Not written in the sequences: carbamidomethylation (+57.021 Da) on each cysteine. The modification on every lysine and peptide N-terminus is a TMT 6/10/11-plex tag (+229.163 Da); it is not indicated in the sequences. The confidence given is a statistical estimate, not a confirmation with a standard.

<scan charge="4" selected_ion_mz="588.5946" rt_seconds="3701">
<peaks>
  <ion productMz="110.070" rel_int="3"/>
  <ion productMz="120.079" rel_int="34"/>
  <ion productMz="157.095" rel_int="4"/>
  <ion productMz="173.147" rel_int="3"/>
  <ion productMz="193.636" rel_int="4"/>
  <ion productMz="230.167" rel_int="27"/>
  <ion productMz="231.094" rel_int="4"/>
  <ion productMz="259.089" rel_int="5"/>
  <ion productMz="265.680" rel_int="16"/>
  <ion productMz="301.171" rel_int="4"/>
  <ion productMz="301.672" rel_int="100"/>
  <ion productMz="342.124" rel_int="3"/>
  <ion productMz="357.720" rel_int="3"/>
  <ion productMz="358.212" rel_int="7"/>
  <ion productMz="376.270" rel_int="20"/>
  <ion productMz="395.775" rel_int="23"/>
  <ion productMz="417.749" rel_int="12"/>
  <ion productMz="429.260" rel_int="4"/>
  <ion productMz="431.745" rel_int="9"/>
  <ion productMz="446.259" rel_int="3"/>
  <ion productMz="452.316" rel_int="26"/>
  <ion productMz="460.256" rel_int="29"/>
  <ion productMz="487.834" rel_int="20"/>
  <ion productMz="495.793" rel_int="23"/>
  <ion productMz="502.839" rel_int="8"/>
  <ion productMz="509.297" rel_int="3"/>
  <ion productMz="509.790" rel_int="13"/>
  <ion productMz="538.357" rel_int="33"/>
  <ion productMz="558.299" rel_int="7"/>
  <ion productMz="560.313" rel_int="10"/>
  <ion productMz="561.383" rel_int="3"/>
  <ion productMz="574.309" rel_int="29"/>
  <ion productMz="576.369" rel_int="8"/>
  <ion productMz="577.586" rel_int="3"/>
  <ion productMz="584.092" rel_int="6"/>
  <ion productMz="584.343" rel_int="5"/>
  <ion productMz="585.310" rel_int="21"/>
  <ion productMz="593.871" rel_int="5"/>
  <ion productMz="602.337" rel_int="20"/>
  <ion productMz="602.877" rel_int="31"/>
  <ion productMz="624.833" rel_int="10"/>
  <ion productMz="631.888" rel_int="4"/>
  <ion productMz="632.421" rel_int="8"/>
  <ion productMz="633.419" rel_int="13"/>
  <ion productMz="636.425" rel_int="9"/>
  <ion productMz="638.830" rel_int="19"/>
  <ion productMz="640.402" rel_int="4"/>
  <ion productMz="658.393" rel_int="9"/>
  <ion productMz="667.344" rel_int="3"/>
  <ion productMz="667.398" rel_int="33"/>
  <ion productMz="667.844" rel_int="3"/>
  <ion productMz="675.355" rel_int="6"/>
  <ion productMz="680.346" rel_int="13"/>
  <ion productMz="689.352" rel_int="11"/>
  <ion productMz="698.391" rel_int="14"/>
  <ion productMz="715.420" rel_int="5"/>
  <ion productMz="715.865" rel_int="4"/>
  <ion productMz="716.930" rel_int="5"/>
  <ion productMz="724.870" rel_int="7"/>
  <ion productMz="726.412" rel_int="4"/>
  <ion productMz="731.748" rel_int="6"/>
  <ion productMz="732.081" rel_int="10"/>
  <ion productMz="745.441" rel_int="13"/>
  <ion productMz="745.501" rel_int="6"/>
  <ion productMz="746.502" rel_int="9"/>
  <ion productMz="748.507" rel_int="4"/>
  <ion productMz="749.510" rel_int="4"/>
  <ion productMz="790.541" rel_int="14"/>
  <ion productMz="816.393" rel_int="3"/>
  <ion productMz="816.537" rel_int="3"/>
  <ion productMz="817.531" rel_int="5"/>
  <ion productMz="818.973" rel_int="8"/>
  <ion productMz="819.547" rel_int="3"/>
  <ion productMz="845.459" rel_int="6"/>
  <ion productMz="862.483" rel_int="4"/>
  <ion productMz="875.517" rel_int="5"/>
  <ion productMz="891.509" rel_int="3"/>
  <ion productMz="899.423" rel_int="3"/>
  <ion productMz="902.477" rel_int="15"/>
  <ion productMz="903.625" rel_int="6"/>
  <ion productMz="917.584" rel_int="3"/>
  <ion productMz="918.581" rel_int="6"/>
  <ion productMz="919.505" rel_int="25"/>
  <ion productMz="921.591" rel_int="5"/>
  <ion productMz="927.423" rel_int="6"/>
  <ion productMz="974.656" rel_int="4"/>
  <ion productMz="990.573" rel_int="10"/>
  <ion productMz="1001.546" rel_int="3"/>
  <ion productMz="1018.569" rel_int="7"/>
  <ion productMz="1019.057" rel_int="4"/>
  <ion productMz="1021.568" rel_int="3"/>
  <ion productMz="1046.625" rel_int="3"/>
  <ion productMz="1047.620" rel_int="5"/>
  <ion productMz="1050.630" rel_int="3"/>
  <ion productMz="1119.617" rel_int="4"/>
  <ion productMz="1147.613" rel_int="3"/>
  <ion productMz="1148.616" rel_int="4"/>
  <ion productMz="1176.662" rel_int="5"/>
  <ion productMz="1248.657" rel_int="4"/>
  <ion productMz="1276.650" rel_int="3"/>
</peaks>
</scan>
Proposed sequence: RTDIFGVEETAIGKK (prob. 99%)
PTMs: only the fixed ones
Precursor mass error: -14.3 ppm
Bonds covered: 12 of 14
Taxon: Mus musculus
Order not fixed by the main ion series: T2-D3, G13-K14
Marked peaks: 120.079 (immonium F) | 157.095 (internal GV) | 193.636 (b1(2+)) | 230.167 (whole tag) | 231.094 (internal ET) | 259.089 (internal EE) | 301.672 (b3(2+)) | 358.212 (b4(2+)) | 376.270 (y1) | 395.775 (y3(2+)) | 431.745 (b5(2+)) | 452.316 (y4(2+)) | 460.256 (b6(2+)) | 487.834 (y5(2+)) | 509.790 (b7(2+)) | 538.357 (y6(2+)) | 574.309 (b8(2+)) | 584.092 (p-H2O(4+)) | 584.343 (p-H2O(4+) isotope) | 585.310 (b3-NH3) | 593.871 (y7-H2O(2+)) | 602.337 (b3) | 602.877 (y7(2+)) | 638.830 (b9(2+)) | 658.393 (y8-H2O(2+)) | 667.398 (y8(2+)) | 680.346 (b10-H2O(2+)) | 689.352 (b10(2+)) | 698.391 (b4-NH3) | 715.420 (b4) | 715.865 (b11-H2O(2+)) | 716.930 (y9(2+)) | 724.870 (b11(2+)) | 745.441 (y10(2+)) | 790.541 (y3) | 818.973 (y11(2+)) | 845.459 (b5-NH3) | 862.483 (b5) | 875.517 (y12(2+)) | 891.509 (a6) | 902.477 (b6-NH3) | 903.625 (y4) | 919.505 (b6) | 974.656 (y5) | 990.573 (a7) | 1001.546 (b7-NH3) | 1018.569 (b7) | 1119.617 (a8) | 1147.613 (b8) | 1148.616 (b8 isotope) | 1248.657 (a9) | 1276.650 (b9)

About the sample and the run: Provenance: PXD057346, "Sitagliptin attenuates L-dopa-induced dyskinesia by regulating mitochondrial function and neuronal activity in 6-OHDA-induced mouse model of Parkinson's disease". The specimen is from Mus musculus. Sample conditions: run type: fraction series; material: striatum; mixed conditions: vehicle + L-dopa and sitagliptin + L-dopa; fraction: fraction 09. Protease used: trypsin. MS/MS on Orbitrap Exploris 240, fragmentation by HCD.